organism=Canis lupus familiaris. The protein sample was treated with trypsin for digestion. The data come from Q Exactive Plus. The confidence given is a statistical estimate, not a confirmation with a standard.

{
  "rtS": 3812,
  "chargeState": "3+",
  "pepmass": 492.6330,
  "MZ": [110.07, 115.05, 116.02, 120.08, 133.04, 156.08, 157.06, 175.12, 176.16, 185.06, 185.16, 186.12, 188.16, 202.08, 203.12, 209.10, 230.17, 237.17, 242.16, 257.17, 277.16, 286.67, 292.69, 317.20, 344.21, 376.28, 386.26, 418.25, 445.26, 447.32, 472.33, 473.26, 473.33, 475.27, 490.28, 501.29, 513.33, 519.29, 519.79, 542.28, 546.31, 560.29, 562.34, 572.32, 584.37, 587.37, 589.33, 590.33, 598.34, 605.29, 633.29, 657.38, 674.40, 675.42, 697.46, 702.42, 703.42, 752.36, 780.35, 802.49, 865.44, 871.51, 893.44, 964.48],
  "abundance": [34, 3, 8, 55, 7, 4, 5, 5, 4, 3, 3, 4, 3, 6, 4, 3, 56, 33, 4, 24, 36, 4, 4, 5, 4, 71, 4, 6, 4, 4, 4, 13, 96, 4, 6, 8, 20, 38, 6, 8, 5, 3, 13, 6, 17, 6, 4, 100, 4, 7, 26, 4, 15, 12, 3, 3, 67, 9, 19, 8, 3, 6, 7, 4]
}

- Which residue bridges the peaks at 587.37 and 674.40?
  A residue mass of 87.03, that of serine (S), matches the observed gap of 87.03.

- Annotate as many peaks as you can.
  y(1) +K[+229.1629] = 376.28, y(2) +P = 473.33, y(2)²⁺ = 237.17, y(3) +N = 587.37, y(4) +S = 674.40, b(1) +[+229.1629]-S = 317.20, b(2) +T = 418.25, b(3) +T = 519.29, b(4) +A = 590.33, b(5) +L = 703.42, b(6) +V = 802.49, y(4)-NH3 = 657.38, b(3)-H2O = 501.29, b(4)-H2O = 572.32, b(7)-H2O = 871.51, a(4) = 562.34, a(5) = 675.42, SN internal = 202.08, cleaved tag = 230.17

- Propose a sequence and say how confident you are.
  [+229.1629]-STTALVSNPK[+229.1629]
Posterior probability: 99%

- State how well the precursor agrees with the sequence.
  m/z calculated: 492.6326. Resulting error: +0.7 ppm.

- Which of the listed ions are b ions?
  b1, b2, b3, b4, b5 and b6.

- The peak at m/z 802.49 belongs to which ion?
  m/z 802.49 is b(6): the first 6 residues (STTALV), charge 1+.